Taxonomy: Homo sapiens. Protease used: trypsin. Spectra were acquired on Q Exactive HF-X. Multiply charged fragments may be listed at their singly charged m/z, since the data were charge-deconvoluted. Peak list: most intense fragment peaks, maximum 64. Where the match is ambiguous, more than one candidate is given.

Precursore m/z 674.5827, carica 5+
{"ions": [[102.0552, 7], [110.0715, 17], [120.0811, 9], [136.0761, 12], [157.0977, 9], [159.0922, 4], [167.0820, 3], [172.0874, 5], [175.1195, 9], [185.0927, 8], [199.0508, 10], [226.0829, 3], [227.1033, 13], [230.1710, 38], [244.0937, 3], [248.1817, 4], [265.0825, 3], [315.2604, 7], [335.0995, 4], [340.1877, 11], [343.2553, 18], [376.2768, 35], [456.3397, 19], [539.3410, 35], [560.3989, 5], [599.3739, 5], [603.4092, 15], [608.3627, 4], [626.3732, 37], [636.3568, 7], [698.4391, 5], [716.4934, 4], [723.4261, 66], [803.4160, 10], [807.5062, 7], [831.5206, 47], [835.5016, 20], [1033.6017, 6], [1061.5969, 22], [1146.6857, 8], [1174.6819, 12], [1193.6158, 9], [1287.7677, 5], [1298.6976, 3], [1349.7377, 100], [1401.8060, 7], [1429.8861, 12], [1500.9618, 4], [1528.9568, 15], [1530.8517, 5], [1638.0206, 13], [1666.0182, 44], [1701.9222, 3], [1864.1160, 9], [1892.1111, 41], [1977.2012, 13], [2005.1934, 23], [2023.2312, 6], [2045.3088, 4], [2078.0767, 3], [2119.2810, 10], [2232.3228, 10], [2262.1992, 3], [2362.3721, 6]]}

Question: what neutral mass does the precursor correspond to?
First m/z − 1.00728, then × 5: 3367.877 Da.

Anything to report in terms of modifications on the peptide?
Reportable modification: yes; a TMT 6/10/11-plex tag on the N-terminus, a TMT 6/10/11-plex tag on K9 and a TMT 6/10/11-plex tag on K24.

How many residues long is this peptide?
Peptide length = 24 residues.

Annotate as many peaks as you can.
102.0552 [E immonium]; 110.0715 [H immonium]; 120.0811 [F immonium]; 136.0761 [Y immonium]; 157.0977 [int. PS-CO]; 167.0820 [int. PS-H2O]; 185.0927 [int. PS]; 226.0829 [int. NE-H2O]; 227.1033 [int. PE]; 230.1710 [tag ion]; 244.0937 [int. NE]; 315.2604 [a1]; 340.1877 [int. PEI]; 343.2553 [b1]; 376.2768 [y1]; 456.3397 [b2]; 539.3410 [y2]; 599.3739 [int. PSGK(tmt)]; 603.4092 [b3]; 608.3627 [y3-H2O]; 626.3732 [y3]; 698.4391 [int. PSGK(tmt)V]; 716.4934 [b4]; 723.4261 [y4]; 831.5206 [b5]; 835.5016 [int. PSGK(tmt)VH]; 1429.8861 [b9]; 1500.9618 [a10]; 1528.9568 [b10]; 1638.0206 [a11]; 1666.0182 [b11]; 1864.1160 [a13]; 1892.1111 [b13]; 1977.2012 [a14]; 2005.1934 [b14]; 2232.3228 [b16]

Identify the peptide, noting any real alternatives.
(tmt)-ILFLDPSGK(tmt)VHPEIINENGNPSYK(tmt) - 99%

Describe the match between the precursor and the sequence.
The mass error is +0.7 ppm, as the calculated m/z is 674.5822.

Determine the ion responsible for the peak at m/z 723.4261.
It is y4 at m/z 723.4261: the last 4 residues (PSYK), charge 1+.

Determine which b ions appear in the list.
b1, b2, b3, b4, b5, b9, b10, b11, b13, b14 and b16.